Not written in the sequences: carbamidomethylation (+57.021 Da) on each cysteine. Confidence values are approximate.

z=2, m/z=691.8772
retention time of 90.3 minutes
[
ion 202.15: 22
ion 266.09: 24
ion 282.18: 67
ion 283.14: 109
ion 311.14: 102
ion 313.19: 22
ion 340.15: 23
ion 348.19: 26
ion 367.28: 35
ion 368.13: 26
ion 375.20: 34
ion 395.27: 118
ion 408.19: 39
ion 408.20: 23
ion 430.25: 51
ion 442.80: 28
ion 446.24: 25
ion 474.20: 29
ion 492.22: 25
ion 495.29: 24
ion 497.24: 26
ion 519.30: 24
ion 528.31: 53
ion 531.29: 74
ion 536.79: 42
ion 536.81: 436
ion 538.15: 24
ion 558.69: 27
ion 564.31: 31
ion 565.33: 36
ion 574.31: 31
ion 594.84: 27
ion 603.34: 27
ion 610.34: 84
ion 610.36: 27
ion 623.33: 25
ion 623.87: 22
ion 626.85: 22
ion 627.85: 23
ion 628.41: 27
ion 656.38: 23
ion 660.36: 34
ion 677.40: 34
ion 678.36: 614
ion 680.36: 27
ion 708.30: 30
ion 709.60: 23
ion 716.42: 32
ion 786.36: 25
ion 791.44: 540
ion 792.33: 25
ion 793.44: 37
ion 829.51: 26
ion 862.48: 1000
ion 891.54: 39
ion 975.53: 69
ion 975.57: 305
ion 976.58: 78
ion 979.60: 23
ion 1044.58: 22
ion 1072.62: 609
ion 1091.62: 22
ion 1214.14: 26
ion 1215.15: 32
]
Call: YFPLAIFNELR [confident]
Mods: none; Monoisotopic mass: 1381.7394 Da; Precursor mass error: +0.3 ppm; Intensity explained: 73%; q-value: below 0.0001; Residues whose order the peaks leave open: N8-R11
Assignments: 862.48 is y7 | 678.36 is y5 | 1072.62 is y9 | 791.44 is y6 | 536.81 is y9^2 | 975.57 is y8 | 395.27 is internal PLAI | 283.14 is a2 | 311.14 is b2 | 610.34 is y10^2 | 531.29 is y4 | 408.19 is b3 | 375.20 is internal IFN | 574.31 is b5-18 | 446.24 is internal AIFN

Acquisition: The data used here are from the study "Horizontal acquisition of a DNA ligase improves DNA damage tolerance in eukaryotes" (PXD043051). Sample organism: Adineta vaga. Experimental condition: material: whole animal soluble protein extract. Cleavage enzyme: trypsin. The mass spectrometer was timsTOF Pro.